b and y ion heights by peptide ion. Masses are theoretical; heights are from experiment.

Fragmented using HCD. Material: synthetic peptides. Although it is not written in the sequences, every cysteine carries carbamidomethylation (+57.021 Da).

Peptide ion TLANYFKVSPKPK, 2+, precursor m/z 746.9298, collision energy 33
147.11 11 y1
215.14 49 b2
244.17 100 y2
286.18 13 b3
372.26 4 y3
392.26 1 y7++
400.22 12 b4
465.79 1 y8++
469.31 18 y4
547.32 3 y9++
556.35 27 y5
563.28 11 b5
604.35 9 y10++
639.86 25 y11++
655.41 18 y6
673.88 2 b12++
696.41 4 y12++
710.35 4 b6
783.51 18 y7
838.45 2 b7
930.58 29 y8
937.51 14 b8
1024.55 9 b9
1093.64 13 y9
1207.68 12 y10
1249.69 7 b11
1278.72 20 y11

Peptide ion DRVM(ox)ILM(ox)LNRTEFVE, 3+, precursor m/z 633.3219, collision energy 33
148.06 81 y1
247.13 19 y2
259.62 3 b4++
272.14 2 b2
316.17 2 b5++
371.20 2 b3
372.71 3 b6++
394.20 1 y3
446.22 4 b7++
502.77 1 b8++
518.24 8 b4
631.32 16 b5
637.84 3 b10++
688.36 4 b11++
744.41 8 b6
752.88 100 b12++
826.42 73 b13++
875.95 17 b14++
891.44 3 b7
894.43 3 y7
1007.52 4 y8
1154.55 2 y9

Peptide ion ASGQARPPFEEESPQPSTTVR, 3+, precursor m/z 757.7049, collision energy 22
159.08 5 b2
175.12 3 y1
274.19 1 y2
330.69 12 y6++
334.68 1 b7++
344.16 5 b4
375.24 3 y3
383.20 1 b8++
394.72 1 y7++
415.19 3 b5
443.24 100 y8++
456.74 1 b9++
476.28 2 y4
486.76 27 y9++
521.26 6 b10++
551.28 2 y10++
563.31 3 y5
571.29 31 b6
585.78 14 b11++
615.80 2 y11++
650.30 28 b12++
660.37 73 y6
668.35 1 b7
680.32 2 y12++
693.82 47 b13++
742.34 5 b14++
788.43 7 y7
806.37 16 b15++
850.91 12 y15++
854.90 1 b16++
885.48 60 y8
912.47 3 b9
928.96 3 y16++
964.48 5 y17++
972.51 14 y9
1028.51 1 y18++
1041.51 5 b10
1049.00 1 b20++
1057.02 5 y19++
1100.54 1 y20++
1101.55 4 y10
1170.55 3 b11
1230.60 2 y11
1299.60 9 b12
1359.64 1 y12
1386.63 23 b13
1611.74 2 b15

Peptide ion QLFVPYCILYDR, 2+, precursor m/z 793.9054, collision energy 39
175.12 44 y1
242.15 39 b2
290.15 5 y2
389.22 51 b3
453.21 7 y3
550.27 4 y8++
566.29 10 y4
679.38 8 y5
748.40 2 b6
839.41 14 y6
1002.47 12 y7
1099.52 100 y8
1198.59 14 y9
1345.66 18 y10
1458.74 2 y11